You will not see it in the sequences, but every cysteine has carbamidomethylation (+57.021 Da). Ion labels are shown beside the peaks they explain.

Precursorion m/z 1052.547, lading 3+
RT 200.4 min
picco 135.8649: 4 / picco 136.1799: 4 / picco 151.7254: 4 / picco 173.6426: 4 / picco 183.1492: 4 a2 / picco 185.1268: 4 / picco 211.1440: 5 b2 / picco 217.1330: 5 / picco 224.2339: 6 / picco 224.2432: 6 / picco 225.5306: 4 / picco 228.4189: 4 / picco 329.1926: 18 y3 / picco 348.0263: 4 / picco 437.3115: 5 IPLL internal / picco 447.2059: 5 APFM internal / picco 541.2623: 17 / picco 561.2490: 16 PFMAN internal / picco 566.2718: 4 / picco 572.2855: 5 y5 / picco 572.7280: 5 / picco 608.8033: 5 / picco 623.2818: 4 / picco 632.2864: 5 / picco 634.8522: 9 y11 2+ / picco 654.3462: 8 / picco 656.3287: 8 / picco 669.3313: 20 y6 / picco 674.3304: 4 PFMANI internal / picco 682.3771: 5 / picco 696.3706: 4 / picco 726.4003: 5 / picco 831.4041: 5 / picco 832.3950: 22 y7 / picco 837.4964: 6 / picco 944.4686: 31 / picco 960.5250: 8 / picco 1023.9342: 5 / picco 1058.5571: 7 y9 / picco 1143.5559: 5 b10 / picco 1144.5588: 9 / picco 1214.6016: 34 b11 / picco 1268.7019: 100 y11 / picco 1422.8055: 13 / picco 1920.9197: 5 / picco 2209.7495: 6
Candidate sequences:
#1 IPELDM(ox)TEVVAPFMANIPLLLYPQDGPR, probability 0.90
Chemical formula: C144H227N33O42S2 | Theoretical neutral mass: 3154.6083 Da | Cleavages seen: 9 of 27 | Species: Homo sapiens | Observed mass: 3154.619 Da

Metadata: Sample: Homo sapiens. Experimental condition: material: cells; strain: 143B.TK- and its rho0 derivative (mixed); method: SILAC labelling, Q Exactive; silac mix: rho0 cells versus parental 143B.TK- cells. Protein digestion was performed with trypsin. Fragmented using HCD.